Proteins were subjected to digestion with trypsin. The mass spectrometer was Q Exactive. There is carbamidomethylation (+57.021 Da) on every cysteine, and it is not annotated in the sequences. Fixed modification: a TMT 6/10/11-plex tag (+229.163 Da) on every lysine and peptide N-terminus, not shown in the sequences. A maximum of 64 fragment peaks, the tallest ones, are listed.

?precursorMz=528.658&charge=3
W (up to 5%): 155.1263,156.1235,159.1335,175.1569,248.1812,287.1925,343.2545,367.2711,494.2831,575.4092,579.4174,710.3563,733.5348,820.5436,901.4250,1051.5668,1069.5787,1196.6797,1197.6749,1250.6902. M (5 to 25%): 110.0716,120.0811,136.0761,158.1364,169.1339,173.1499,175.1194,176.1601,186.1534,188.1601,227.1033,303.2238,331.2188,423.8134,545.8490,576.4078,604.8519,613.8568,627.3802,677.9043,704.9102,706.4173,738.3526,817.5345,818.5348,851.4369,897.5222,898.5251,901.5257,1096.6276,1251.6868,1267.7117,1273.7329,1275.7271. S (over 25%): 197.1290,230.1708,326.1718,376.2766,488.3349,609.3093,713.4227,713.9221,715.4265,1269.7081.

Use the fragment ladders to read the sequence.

The precursor sits at m/z 528.658 with charge 3+, so the neutral mass is 1582.952 Da.

b ions in order from the N-terminus, measured from a proton (1.007):
b1 331.2188: +330.2115 = T with the terminal +229.16
b2 494.2831: +163.0643 = Y
b3 609.3093: +115.0262 = D
b4 738.3526: +129.0433 = E
b5 851.4369: +113.0843 = L/I
The last b ion falls 714.51 short of MH+ minus water, which corresponds to a gap consistent with K(+229.16) + K(+229.16)

That gives TYDEL[714.51]; these steps do not settle the rest. Mass does not tell L from I, so L stands for either.

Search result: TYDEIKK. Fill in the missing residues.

K(tmt)K(tmt) accounts for the 714.51 gap (calc. 714.516).
Its calculated mass is 1582.954 Da, and the precursor gives 1582.952.

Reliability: confident
Annotated peaks:
376.2766 → y1
733.5348 → y2
367.2711 → y2++
423.8134 → y3++
488.3349 → y4++
545.8490 → y5++
627.3802 → y6++
331.2188 → b1
494.2831 → b2
609.3093 → b3
738.3526 → b4
851.4369 → b5
604.8519 → b6++
303.2238 → a1
710.3563 → a4
136.0761 → Imm-Y
230.1708 → tag ion